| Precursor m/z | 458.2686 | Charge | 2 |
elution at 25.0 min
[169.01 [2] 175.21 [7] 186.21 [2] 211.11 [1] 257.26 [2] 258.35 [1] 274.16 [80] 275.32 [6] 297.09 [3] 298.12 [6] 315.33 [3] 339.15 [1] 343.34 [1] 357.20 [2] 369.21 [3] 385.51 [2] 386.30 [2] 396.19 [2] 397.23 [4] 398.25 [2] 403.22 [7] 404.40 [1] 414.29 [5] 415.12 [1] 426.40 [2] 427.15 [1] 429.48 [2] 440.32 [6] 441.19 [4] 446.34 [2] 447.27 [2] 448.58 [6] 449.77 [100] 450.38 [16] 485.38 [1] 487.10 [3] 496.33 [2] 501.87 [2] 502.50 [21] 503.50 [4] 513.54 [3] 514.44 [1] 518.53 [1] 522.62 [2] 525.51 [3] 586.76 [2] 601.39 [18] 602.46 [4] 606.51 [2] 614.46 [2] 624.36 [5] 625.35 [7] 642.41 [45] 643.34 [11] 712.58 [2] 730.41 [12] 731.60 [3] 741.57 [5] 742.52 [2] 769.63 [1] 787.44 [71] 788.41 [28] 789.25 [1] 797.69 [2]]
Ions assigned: 175.21 is y_1 +R, 274.16 is y_2 +V, 403.22 is y_3 +E, 502.50 is y_4 +V, 601.39 is y_5 +V, 730.41 is y_6 +E, 787.44 is y_7 +G, 315.33 is b_3 +KGE, 414.29 is b_4 +V, 642.41 is b_6 +VE, 741.57 is b_7 +V, 298.12 is b_3-17, 397.23 is b_4-17, 496.33 is b_5-17, 624.36 is b_6-18, 625.35 is b_6-17, 404.40 is y_3+i, 415.12 is b_4+i, 503.50 is y_4+i, 602.46 is y_5+i, 643.34 is b_6+i, 731.60 is y_6+i, 742.52 is b_7+i, 788.41 is y_7+i
Putative peptide: KGEVVEVR - high
Modified residues: none
Chemical formula: C39H70N12O13
Calculated mass: 914.5185 Da
Error: +4.5 ppm
Backbone bonds with an ion: 7 of 7
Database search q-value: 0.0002
Measured neutral mass: 914.523 Da
Order not shown by the fragments: none

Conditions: The sample was taken from Acidithiobacillus caldus. Experimental condition: strain: DSM 8584; genome: GCF_000175575.2; setting: axenic continuous culture, 38 °C; medium: Mackintosh basal salt medium with 5 mM potassium tetrathionate, pH 2.0. Digestion of the proteins employed trypsin. Data were collected with CID fragmentation on LTQ Orbitrap Elite. Expect fragment mass errors of up to 0.5 m/z.